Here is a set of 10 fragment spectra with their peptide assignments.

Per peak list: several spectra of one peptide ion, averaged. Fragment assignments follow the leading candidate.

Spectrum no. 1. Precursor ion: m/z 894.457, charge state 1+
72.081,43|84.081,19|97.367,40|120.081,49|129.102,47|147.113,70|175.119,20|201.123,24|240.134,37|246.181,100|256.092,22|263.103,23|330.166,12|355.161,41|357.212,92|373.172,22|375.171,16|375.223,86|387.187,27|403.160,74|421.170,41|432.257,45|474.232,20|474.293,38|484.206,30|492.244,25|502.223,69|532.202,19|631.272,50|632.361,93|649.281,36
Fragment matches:
immonium V	72.081
immonium K-NH3	84.081
immonium F	120.081
y1-H2O	129.102
y1	147.113
internal TV	201.123
y2	246.181
b2	263.103
internal TVE	330.166
y3-H2O	357.212
internal DGTV	373.172
y3	375.223
internal GTVE	387.187
b4-H2O	403.160
b4	421.170
y4	474.293
b6-H2O	631.272
y6	632.361
b6	649.281
Proposed peptides:
1. FDGTVEVK (99%)

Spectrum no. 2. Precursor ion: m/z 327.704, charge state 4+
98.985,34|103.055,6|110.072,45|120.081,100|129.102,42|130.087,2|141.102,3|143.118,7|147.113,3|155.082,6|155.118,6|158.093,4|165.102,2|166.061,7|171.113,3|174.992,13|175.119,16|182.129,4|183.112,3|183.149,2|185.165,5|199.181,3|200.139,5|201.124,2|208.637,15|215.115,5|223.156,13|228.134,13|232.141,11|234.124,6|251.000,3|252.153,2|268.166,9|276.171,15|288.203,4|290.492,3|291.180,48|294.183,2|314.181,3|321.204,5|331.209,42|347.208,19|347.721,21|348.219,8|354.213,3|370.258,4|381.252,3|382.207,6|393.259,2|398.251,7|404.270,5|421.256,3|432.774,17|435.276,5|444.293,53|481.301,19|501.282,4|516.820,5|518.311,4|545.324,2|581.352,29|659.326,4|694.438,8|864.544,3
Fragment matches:
immonium H	110.072
immonium F	120.081
internal GL-CO	143.118
internal PG	155.082
y1-NH3	158.093
b3-H2O^2	165.102
internal GL	171.113
y1	175.119
internal KA	200.139
y2-NH3	215.115
y2	232.141
internal PGL	268.166
b2	276.171
y5^2	291.180
y3-NH3	314.181
y9^3	321.204
y3	331.209
b3	347.208
y6^2	347.721
y6^2 13C	348.219
internal KAPG	354.213
internal PGLL	381.252
internal GLLH	421.256
y4	444.293
y9^2	481.301
b5	501.282
y10^2	516.820
internal PGLLH	518.311
y5	581.352
y6	694.438
y8	864.544
Proposed peptides:
1. FKAPGLLHIVGR (99%)

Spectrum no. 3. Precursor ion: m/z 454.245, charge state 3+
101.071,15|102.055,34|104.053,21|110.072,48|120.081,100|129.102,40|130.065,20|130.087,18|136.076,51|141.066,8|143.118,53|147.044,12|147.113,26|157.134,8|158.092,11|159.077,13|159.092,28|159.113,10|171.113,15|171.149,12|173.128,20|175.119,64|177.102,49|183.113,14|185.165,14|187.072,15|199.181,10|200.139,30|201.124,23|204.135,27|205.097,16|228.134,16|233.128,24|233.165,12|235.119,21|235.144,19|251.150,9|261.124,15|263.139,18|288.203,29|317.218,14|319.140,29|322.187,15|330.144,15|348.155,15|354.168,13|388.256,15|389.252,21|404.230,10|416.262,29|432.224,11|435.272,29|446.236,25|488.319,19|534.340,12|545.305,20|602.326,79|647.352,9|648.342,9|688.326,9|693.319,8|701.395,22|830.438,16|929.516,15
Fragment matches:
immonium Q	101.071
immonium E	102.055
immonium F	120.081
y1-NH3	158.092
y1	175.119
a2	177.102
b2	205.097
y2	288.203
b3	319.140
a4	404.230
y3	416.262
b4	432.224
y4	545.305
y5	602.326
y6	701.395
y7	830.438
Proposed peptides:
1. GFNIVEVGEQIR (99%)

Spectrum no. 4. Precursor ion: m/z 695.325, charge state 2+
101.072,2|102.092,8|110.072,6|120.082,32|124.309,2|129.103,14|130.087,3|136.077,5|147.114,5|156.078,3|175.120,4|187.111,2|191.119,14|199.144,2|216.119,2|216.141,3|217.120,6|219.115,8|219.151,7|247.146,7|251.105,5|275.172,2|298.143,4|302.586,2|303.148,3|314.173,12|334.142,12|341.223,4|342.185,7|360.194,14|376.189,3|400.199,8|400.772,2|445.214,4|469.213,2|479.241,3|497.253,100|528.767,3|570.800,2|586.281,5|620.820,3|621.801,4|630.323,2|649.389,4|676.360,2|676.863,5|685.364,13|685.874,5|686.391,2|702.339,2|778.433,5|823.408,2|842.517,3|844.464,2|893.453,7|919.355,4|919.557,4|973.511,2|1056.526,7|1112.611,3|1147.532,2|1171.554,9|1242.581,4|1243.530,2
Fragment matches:
immonium Q	101.072
immonium F	120.082
y1-H2O	129.103
y1-NH3	130.087
immonium Y	136.077
y1	147.114
a2	191.119
b2	219.115
y2	275.172
b3	334.142
y8^2	528.767
y9^2	586.281
y10^2	621.801
y5	649.389
y6	778.433
y7	893.453
y8	1056.526
y9	1171.554
y10	1242.581
b10	1243.530
Proposed peptides:
1. FADYDEARFQK (99%)

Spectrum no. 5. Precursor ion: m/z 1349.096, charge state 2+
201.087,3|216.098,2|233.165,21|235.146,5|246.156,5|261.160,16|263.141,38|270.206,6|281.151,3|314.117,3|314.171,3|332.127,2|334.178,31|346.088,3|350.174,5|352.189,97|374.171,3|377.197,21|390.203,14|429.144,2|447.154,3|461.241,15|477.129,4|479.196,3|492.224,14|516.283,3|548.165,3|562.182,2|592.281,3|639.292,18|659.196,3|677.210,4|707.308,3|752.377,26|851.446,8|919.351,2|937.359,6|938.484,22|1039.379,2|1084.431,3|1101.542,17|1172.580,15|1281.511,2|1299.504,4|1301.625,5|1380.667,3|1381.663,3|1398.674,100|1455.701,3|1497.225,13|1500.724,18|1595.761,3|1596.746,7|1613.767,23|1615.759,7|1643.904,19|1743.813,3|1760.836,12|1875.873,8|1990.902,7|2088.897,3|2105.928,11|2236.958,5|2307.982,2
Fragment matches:
internal EA	201.087
internal NT	216.098
a2	233.165
y2	246.156
b2	261.160
internal EAM-H2O	314.117
internal IEA	314.171
internal EAM	332.127
internal DDD	346.088
internal YSV	350.174
y3	377.197
b3	390.203
internal EAMD	447.154
b4	461.241
internal MDDD	477.129
y4	492.224
b5	592.281
y5	639.292
b6	707.308
y6	752.377
y7	851.446
b8-H2O	919.351
b8	937.359
y8	938.484
b9	1084.431
y9	1101.542
y10	1172.580
b11-H2O	1281.511
y11	1301.625
y12-H2O	1380.667
y12-H2O 13C	1381.663
y12	1398.674
y14-H2O	1595.761
y14-NH3	1596.746
y14	1613.767
y15-NH3	1743.813
y15	1760.836
y16	1875.873
y17	1990.902
y18-NH3	2088.897
y18	2105.928
y19	2236.958
y20	2307.982
Proposed peptides:
1. FIEAMDDDFNTPEAYSVLFDMAR (99%)

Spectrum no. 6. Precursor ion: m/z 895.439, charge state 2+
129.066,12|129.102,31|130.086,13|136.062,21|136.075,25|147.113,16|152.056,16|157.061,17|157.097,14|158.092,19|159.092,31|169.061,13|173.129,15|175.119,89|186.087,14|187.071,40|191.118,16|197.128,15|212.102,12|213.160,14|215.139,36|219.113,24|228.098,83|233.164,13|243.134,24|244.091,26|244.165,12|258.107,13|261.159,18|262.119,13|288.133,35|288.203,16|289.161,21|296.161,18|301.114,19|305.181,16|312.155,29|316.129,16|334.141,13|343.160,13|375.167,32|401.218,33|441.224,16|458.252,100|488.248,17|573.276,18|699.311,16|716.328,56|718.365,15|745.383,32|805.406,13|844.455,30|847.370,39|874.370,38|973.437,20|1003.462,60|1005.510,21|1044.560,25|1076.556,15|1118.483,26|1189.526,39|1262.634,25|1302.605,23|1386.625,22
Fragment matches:
y1-H2O	129.102
y1-NH3	130.086
y1	147.113
immonium W	159.092
b2-H2O	169.061
b2	187.071
b3	258.107
y3	305.181
y7	718.365
y8	805.406
y10	1005.510
y11	1076.556
y12	1262.634
Proposed peptides:
1. GEANGVWASLSGDQLTGK (90%)

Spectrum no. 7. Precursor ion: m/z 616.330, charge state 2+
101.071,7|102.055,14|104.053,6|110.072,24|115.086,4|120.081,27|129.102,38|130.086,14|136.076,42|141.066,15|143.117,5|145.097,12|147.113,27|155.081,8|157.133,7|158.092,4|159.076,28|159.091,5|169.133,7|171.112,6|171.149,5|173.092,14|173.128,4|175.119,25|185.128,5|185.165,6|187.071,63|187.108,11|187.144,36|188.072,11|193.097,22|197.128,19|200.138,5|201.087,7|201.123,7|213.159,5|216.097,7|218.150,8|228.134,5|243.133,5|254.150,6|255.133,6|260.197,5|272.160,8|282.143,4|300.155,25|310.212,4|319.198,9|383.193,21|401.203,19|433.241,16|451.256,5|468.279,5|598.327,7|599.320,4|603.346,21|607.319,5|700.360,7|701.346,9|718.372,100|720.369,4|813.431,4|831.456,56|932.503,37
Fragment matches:
immonium E	102.055
y1-H2O	129.102
y1-NH3	130.086
internal GI-CO	143.117
internal TA-CO	145.097
y1	147.113
internal TA-H2O	155.081
a2	159.076
internal GI	171.112
internal TA	173.092
b2	187.071
b2 13C	188.072
y2-H2O	200.138
y2-NH3	201.123
internal NT	216.097
y2	218.150
internal IN	228.134
internal EL	243.133
a3	272.160
b3-H2O	282.143
b3	300.155
y3	319.198
b4-H2O	383.193
b4	401.203
y4	433.241
y6	603.346
parent-H2O^2	607.319
y7-H2O	700.360
y7-NH3	701.346
y7	718.372
y8	831.456
y9	932.503
Proposed peptides:
1. GELTLN(deam)GINTAK (99%)

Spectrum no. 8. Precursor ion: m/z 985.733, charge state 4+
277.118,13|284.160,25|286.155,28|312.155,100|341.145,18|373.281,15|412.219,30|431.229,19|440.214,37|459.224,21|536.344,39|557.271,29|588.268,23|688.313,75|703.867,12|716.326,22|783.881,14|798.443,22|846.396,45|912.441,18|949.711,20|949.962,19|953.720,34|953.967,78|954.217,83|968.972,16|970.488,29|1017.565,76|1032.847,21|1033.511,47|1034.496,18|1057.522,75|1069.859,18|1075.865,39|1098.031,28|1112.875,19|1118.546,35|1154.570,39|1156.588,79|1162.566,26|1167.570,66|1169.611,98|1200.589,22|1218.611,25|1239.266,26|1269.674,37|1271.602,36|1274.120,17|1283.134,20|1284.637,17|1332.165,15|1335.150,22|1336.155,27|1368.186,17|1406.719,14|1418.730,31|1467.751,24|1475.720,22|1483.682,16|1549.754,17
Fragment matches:
internal FE	277.118
internal PDV	312.155
b4	341.145
y3	373.281
a5	412.219
b5	440.214
internal PDVF	459.224
y4	536.344
internal PDVFE	588.268
y12^2	703.867
b7	716.326
y13^2	783.881
y6	798.443
y15^2	912.441
y32^4	953.720
y32^4 13C	953.967
y32^4 13C2	954.217
y16^2	968.972
y8	970.488
y26^3	1032.847
y17^2	1033.511
y9	1057.522
y18^2	1098.031
y28^3	1118.546
y19^2	1154.570
y10	1156.588
y29^3	1167.570
y30^3	1200.589
y20^2	1218.611
y11	1269.674
y21-NH3^2	1274.120
y22^2	1332.165
y12	1406.719
y13-NH3	1549.754
Proposed peptides:
1. GAPDVFEQFNTAVQKLEEIQEC(cam)HLVSGDFDYLLK (99%)

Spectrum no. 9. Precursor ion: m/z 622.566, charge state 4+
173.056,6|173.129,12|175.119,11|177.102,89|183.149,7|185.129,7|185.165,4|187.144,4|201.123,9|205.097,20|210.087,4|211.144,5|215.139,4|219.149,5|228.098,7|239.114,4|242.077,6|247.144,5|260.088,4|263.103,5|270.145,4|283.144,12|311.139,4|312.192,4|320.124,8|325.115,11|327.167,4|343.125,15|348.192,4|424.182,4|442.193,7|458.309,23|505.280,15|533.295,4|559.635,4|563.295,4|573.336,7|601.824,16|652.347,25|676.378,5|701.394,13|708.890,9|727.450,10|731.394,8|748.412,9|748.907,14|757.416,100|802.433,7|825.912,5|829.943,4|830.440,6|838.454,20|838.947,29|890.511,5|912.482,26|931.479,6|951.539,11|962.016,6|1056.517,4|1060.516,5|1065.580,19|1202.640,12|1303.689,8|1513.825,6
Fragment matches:
internal DG	173.056
internal TV-CO	173.129
y1	175.119
a2	177.102
internal PL-CO	183.149
internal LT-CO	187.144
internal TV	201.123
b2	205.097
internal PL	211.144
internal LT	215.139
internal VF-CO	219.149
internal TH	239.114
internal DGS-H2O	242.077
internal VF	247.144
internal DGS	260.088
internal FD	263.103
internal FY-CO	283.144
internal FY	311.139
internal PLT	312.192
b3	320.124
internal TVF	348.192
y4	458.309
y13^3	505.280
y9^2	533.295
y14^3	559.635
internal PLTHN	563.295
y5	573.336
y10^2	601.824
y11^2	652.347
internal PLTHNL	676.378
y6	701.394
y12^2	708.890
y13-H2O^2	748.412
y13-NH3^2	748.907
y13^2	757.416
y14-H2O^2	829.943
y14-NH3^2	830.440
y7	838.454
y14^2	838.947
y15^2	912.482
y8	951.539
y16^2	962.016
y9	1065.580
y10	1202.640
y11	1303.689
y13	1513.825
Proposed peptides:
1. GFDGSTVFYPLTHNLHQDGILR (99%)

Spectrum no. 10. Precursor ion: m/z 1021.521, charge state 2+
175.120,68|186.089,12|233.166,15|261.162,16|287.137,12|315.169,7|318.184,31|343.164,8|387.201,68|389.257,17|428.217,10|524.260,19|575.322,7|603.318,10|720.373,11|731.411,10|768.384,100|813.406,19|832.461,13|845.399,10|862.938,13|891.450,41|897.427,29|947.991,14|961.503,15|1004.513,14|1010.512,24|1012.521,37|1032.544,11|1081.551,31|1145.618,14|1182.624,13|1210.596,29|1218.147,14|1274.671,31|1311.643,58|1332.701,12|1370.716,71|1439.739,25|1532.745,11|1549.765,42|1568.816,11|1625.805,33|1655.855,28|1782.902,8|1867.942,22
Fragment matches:
y1	175.120
a2	233.166
b2	261.162
internal GEK	315.169
b3	318.184
internal GVGE	343.164
y3	387.201
y4	524.260
a6	575.322
b6	603.318
y12^2	720.373
b7	731.411
y6	768.384
y14^2	813.406
b8	832.461
y15^2	862.938
y16^2	891.450
y7	897.427
y17^2	947.991
b9	961.503
y8	1010.512
parent-H2O^2	1012.521
b10	1032.544
y9	1081.551
y10	1210.596
b12	1274.671
y11	1311.643
y12	1439.739
y14	1625.805
b15	1655.855
b17	1867.942
Proposed peptides:
1. FLGVGEKTEALEPFHPDR (99%)

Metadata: Source species: Escherichia coli. Tandem mass spectra were obtained by HCD.